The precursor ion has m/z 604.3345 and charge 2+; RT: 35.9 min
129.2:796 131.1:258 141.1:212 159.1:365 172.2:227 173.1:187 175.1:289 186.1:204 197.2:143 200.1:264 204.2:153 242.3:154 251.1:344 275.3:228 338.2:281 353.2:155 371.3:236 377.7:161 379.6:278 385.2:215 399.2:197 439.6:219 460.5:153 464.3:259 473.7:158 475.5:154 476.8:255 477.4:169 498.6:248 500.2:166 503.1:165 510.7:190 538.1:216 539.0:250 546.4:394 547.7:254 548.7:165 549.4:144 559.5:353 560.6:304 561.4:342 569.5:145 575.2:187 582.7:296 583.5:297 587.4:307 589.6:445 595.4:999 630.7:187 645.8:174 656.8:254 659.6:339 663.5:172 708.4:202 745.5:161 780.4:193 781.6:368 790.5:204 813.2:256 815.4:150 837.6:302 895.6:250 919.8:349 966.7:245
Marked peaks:
- 175.1: y1
- 708.4: y5
- 837.6: y6
- 966.7: y7
- 242.3: b2
- 371.3: b3
- 500.2: b4
- 353.2: b3-18
- 159.1: Imm-W
Likeliest peptide: LKEELPHWR
Estimated probability: 99%
Also possible: none
Mods: none; Chemical formula: C56H86N16O14; Calculated mass: 1206.6509 Da; Mass error: +2.9 ppm; Intensity explained: 13%; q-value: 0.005

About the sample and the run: The sample was obtained from Methylorubrum extorquens PA1. Recorded for this sample: strain: PA1; material: bacterial cells. The peptides come from proteins digested with trypsin. These are HCD spectra acquired on Orbitrap Fusion. Expect fragment mass errors of up to 0.5 m/z.